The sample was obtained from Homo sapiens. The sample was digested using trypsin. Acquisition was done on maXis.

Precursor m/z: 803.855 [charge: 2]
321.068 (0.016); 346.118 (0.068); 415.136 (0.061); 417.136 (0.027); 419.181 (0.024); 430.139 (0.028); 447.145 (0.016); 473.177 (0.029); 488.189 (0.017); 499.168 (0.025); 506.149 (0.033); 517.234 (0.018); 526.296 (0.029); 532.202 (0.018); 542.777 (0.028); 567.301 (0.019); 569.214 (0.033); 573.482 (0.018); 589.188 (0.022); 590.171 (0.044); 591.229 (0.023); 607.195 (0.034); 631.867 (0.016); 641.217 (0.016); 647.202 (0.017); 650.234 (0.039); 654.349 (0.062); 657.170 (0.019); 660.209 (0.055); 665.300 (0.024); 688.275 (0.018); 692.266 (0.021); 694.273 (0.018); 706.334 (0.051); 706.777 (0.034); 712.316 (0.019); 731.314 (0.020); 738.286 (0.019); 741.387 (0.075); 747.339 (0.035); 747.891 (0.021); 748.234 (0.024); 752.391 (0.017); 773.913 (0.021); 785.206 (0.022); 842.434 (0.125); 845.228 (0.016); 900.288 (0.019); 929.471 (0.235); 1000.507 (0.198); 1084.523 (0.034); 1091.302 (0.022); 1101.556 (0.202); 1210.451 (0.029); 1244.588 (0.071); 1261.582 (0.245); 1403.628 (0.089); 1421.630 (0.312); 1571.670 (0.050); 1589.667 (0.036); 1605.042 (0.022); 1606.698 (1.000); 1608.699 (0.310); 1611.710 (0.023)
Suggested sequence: NAC[Carbamidomethyl]C[Carbamidomethyl]TASTSQELHK
How sure: 99%
PTMs: carbamidomethylation on C3 and carbamidomethylation on C4 | Formula: C62H103N21O25S2 | Explained intensity: 64% | Bonds covered: 10 of 13 | Observed mass: 1605.695 Da
Peak assignments:
internal C[Carbamidomethyl]C[Carbamidomethyl] 321.07
b3 346.12
b4 506.15
y4 526.30
b5-18 589.19
b5-17 590.17
b5 607.20
y5 654.35
y6 741.39
b7-17 748.23
y7 842.43
y8 929.47
y9 1000.51
y10-17 1084.52
y10 1101.56
b11 1210.45
y11 1261.58
y12 1421.63
p 1606.70